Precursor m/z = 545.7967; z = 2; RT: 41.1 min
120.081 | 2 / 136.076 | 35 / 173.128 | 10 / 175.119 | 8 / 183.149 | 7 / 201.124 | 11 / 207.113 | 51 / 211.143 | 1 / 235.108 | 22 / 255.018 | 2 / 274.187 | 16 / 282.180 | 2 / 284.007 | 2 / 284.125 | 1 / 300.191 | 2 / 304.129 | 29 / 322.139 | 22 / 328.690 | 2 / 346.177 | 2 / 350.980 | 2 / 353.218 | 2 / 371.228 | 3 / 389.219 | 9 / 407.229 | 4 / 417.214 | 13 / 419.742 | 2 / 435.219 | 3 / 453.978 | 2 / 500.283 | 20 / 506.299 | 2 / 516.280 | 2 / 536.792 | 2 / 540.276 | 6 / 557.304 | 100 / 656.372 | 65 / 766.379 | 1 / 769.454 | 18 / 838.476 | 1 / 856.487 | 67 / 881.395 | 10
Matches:
#1 AYSLVGPEVR (almost certain, 99%)
PTMs: none | Precursor error: -2.8 ppm | From protein: CXADR-like membrane protein (CLMP, Q9H6B4) | Location: 332-341 | Species: Homo sapiens | Observed mass: 1089.579 Da | Residues whose order the peaks leave open: A1-Y2, P7-E8
Peak identities:
y1	175.12
y2	274.19
y4	500.28
y5	557.30
y6	656.37
y6^2	328.69
y7	769.45
y8	856.49
b2	235.11
b3	322.14
b4	435.22
y5-NH3	540.28
y8-H2O	838.48
y8-H2O^2	419.74
b3-H2O	304.13
b4-H2O	417.21
b5-H2O	516.28
a2	207.11
a4	407.23
precursor-H2O^2	536.79
SL-CO internal	173.13
SL internal	201.12
SLV-H2O internal	282.18
GPE internal	284.13
SLV internal	300.19
imm(Y)	136.08

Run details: The sample derives from Homo sapiens. The fragmentation method was HCD.